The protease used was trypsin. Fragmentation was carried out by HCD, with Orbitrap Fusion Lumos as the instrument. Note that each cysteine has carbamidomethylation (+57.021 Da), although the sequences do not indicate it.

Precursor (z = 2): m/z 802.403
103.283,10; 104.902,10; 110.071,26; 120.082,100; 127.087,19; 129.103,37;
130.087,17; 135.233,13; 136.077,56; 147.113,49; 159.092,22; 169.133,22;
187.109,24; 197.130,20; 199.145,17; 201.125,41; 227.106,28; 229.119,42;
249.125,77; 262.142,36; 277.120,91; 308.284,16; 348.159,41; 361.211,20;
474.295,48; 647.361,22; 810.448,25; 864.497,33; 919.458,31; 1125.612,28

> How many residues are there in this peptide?
The peptide has 13 residues.

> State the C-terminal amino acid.
K, lysine.

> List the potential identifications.
  FEAMNFNYILVDK: 99%

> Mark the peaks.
[(120.08, "imm(F)"), (129.10, "y1-H2O"), (130.09, "y1-NH3"), (136.08, "imm(Y)"), (147.11, "y1"), (249.13, "a2"), (262.14, "y2"), (277.12, "b2"), (348.16, "b3"), (361.21, "y3"), (474.30, "y4"), (864.50, "y7"), (1125.61, "y9")]

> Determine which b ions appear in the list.
b2 and b3.

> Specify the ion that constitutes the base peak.
Peak at m/z 120.082, assigned imm(F): the immonium ion of phenylalanine.

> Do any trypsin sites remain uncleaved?
No, none.